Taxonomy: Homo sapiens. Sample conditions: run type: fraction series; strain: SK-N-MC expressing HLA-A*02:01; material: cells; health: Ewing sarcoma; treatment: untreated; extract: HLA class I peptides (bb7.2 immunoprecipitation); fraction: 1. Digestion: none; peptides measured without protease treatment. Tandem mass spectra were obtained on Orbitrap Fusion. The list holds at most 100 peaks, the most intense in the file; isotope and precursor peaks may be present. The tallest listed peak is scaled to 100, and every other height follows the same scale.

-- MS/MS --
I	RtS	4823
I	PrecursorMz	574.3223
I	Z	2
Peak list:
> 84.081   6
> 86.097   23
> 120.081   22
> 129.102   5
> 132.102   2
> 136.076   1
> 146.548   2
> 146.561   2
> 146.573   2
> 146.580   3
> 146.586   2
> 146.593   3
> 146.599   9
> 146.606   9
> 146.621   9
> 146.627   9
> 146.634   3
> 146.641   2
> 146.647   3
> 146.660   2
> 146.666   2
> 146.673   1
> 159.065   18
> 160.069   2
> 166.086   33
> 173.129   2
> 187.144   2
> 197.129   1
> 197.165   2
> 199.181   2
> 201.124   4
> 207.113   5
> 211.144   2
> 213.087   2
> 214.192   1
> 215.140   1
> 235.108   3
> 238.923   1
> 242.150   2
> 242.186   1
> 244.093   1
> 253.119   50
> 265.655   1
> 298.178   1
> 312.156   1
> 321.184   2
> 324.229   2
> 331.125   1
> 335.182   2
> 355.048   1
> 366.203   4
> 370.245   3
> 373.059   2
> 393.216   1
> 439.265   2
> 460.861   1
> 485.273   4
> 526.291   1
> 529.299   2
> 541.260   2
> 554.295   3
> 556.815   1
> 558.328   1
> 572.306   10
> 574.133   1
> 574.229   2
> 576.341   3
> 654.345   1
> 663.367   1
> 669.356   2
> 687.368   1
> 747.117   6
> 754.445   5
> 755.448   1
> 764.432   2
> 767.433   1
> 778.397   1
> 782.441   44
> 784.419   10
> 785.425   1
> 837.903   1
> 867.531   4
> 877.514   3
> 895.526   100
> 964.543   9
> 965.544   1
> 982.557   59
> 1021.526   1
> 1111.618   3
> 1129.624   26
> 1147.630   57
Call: KLQDSPLLSF 99%
PTMs: none
Molecular formula: C53H86N12O16
Precursor mass error: +1.4 ppm
Matched intensity: 73%
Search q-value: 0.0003
Protein: Retinal homeobox protein Rx (RAX, Q9Y2V3)
Measured neutral mass: 1146.630 Da
Interpreted peaks: K-17 immonium at 84.08, L/I immonium at 86.10, F immonium at 120.08, y1 at 166.09, internal-LS-28 at 173.13, internal-LS at 201.12, internal-PL at 211.14, a2 at 214.19, y2-18 at 235.11, internal-LQ at 242.15, b2 at 242.19, internal-QD at 244.09, y2 at 253.12, internal-SPL at 298.18, internal-PLL at 324.23, internal-QDS at 331.13, b6^2 at 335.18, y3 at 366.20, b3 at 370.25, b8-18^2 at 439.27, b4 at 485.27, b5-18 at 554.30, y5-18 at 558.33, b5 at 572.31, y5 at 576.34, y6 at 663.37, b6 at 669.36, a7 at 754.45, a7 13C at 755.45, b7-18 at 764.43, y7 at 778.40, b7 at 782.44, a8 at 867.53, b8-18 at 877.51, b8 at 895.53, b9-18 at 964.54, b9-18 13C at 965.54, b9 at 982.56, p at 1147.63